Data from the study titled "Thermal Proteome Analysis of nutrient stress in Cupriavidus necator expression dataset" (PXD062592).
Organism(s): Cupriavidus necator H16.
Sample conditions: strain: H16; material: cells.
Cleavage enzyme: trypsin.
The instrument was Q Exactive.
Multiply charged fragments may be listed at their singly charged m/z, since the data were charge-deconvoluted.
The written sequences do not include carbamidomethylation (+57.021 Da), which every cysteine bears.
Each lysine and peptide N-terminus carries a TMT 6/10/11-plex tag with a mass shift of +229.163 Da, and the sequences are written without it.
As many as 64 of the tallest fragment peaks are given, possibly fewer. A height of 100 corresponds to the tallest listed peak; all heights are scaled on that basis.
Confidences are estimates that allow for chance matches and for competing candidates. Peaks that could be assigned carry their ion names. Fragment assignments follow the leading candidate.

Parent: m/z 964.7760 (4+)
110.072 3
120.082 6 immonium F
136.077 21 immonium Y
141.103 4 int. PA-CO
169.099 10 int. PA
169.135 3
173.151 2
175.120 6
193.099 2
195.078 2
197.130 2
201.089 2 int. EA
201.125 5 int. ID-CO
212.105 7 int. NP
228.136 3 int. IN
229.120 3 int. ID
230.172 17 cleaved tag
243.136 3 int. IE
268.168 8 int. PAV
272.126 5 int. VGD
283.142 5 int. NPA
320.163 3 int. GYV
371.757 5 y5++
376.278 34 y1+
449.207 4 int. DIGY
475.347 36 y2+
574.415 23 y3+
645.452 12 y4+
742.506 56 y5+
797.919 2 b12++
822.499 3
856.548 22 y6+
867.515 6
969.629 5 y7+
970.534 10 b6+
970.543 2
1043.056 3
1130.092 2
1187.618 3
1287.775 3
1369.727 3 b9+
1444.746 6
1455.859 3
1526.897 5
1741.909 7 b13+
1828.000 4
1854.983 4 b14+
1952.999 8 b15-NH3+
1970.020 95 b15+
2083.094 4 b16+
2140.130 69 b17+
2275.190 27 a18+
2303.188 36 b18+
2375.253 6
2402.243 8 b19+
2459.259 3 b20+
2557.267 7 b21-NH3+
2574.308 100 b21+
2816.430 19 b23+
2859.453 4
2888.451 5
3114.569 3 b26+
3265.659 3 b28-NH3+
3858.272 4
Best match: RLQMPDRENPGAFIDIGYVGDIEAINPAVVK, secure, 99%
Modified residues: only the fixed ones; Elemental formula: C167[13C]8H281N43[15N]2O50S; Precursor mass error: -0.3 ppm; Backbone bonds with an ion: 20 of 30; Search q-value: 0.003